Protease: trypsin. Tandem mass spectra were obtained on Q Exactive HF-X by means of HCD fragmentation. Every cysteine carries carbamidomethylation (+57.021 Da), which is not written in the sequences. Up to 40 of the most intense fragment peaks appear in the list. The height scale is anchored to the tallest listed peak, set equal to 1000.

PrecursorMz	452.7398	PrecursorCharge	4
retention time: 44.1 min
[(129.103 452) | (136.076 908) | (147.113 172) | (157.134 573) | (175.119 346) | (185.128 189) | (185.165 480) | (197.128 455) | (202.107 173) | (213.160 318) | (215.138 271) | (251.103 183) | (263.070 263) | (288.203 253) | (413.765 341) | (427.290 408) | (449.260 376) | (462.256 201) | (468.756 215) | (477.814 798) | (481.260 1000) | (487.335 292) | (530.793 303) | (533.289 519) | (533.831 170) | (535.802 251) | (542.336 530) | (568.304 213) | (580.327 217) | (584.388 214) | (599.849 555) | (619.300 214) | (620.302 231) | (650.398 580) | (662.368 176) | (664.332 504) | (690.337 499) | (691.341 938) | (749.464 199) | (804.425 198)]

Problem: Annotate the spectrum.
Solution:
136.076  immonium Y
477.814  y8++
157.134  a2
599.849  y10++
542.336  y9++
129.103  y1-H2O
427.290  y7++
487.335  y4
584.388  y5
185.128  b2
147.113  y1

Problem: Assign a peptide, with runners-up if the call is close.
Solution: ALM[Oxidation]DYDETLRPALRK - near certain, 99%

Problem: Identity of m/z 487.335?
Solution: m/z: 487.335 | Ion: y4 | Description: the last 4 residues (ALRK), charge 1+